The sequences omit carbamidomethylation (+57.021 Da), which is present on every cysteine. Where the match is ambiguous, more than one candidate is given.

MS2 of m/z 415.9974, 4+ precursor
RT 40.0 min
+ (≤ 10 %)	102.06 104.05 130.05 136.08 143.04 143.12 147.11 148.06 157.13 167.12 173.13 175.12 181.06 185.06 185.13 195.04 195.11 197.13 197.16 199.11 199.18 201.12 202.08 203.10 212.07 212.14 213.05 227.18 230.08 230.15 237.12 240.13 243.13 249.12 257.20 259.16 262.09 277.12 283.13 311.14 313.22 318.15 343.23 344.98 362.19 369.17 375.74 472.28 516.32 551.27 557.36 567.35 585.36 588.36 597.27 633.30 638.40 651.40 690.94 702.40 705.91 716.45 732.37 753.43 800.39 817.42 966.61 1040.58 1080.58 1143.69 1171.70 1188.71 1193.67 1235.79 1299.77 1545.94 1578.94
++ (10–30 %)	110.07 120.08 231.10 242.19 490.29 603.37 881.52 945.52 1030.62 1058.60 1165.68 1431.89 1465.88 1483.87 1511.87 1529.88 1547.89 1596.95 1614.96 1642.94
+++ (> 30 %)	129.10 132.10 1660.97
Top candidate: DNM(+15.99)KKALKLLKTEL, probability 0.99
Mods: oxidation on M3; Formula: C73H133N19O22S; Theoretical neutral mass: 1659.9593 Da; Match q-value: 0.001; Source protein: Anterior gradient protein 2 homolog (Agr2, O88312); Neutral mass: 1659.960 Da
Identified fragments: 102.06 -> immonium E; 104.05 -> immonium M; 132.10 -> y1+; 202.08 -> a2+; 212.07 -> b2-H2O+; 213.05 -> b2-NH3+; 230.08 -> b2+; 243.13 -> y2-H2O+; 313.22 -> int. KAL; 343.23 -> int. LKT; 362.19 -> y3+; 472.28 -> y4-H2O+; 490.29 -> y4+; 585.36 -> y5-H2O+; 603.37 -> y5+; 633.30 -> b5+; 716.45 -> y6+; 753.43 -> b7-CH4SO+; 800.39 -> b7-NH3+; 817.42 -> b7+; 881.52 -> b8-CH4SO+; 945.52 -> b8+; 1040.58 -> b9-H2O+; 1058.60 -> b9+; 1143.69 -> a10+; 1171.70 -> b10+; 1235.79 -> b11-CH4SO+; 1299.77 -> b11+; 1431.89 -> y12+; 1465.88 -> b13-CH4SO+; 1511.87 -> b13-H2O+; 1529.88 -> b13+; 1545.94 -> y13+; 1660.97 -> precursor+

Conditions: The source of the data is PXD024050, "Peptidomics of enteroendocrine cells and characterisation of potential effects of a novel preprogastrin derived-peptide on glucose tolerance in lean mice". The biological material was derived from Mus musculus. Keep in mind that nobody digested this sample with a protease before measuring it. Measured on Q Exactive.